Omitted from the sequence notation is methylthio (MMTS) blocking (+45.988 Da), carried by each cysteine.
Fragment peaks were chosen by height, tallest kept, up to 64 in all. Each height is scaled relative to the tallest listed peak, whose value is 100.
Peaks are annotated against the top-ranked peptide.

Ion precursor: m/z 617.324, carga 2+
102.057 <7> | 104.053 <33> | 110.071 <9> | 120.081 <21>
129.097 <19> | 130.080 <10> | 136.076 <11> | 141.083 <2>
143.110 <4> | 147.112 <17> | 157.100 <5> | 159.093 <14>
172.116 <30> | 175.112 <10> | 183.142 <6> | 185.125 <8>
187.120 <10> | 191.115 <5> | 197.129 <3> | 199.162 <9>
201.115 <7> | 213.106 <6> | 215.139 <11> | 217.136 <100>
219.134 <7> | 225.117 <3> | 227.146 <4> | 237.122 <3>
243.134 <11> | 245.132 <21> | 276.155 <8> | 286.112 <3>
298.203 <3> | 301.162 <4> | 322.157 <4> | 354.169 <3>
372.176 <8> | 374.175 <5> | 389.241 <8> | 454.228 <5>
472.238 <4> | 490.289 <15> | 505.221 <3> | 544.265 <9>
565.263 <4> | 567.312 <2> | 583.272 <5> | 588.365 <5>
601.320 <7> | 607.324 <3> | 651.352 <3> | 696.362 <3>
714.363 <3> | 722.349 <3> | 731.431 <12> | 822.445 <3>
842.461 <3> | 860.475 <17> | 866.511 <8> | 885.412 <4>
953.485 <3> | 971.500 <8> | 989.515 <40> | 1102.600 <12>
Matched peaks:
| m/z | ion |
|---|---|
| 147.112 | y1 |
| 276.155 | y2 |
| 389.241 | y3 |
| 490.289 | y4 |
| 731.431 | y6 |
| 860.475 | y7 |
| 989.515 | y8 |
| 1102.600 | y9 |
| 245.132 | b2 |
| 374.175 | b3 |
| 601.320 | y5-NH3 |
| 301.162 | y5-NH3^2 |
| 842.461 | y7-H2O |
| 971.500 | y8-H2O |
| 217.136 | a2 |
| 197.129 | int TL-H2O |
| 215.139 | int TL |
| 243.134 | int LE |
| 354.169 | int LEE-H2O |
| 372.176 | int LEE |
| 472.238 | int EIQT |
| 104.053 | M immonium |
Sequence: MLEEIQTLEK (very strong, 99%)
Molecular formula: C53H92N12O19S
Calculated monoisotopic mass: 1232.6322 Da
Explained intensity: 55%
Backbone bonds with an ion: 8 of 9
Taxon: Gallus gallus
Neutral mass: 1232.633 Da

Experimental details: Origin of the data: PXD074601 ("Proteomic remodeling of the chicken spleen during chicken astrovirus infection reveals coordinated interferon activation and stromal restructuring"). The biological source of the sample is Gallus gallus. The sample: strain: specific-pathogen-free White Leghorn; material: spleen; time: 4 days post-infection. The protein sample was treated with trypsin for digestion. Instrument: Q Exactive.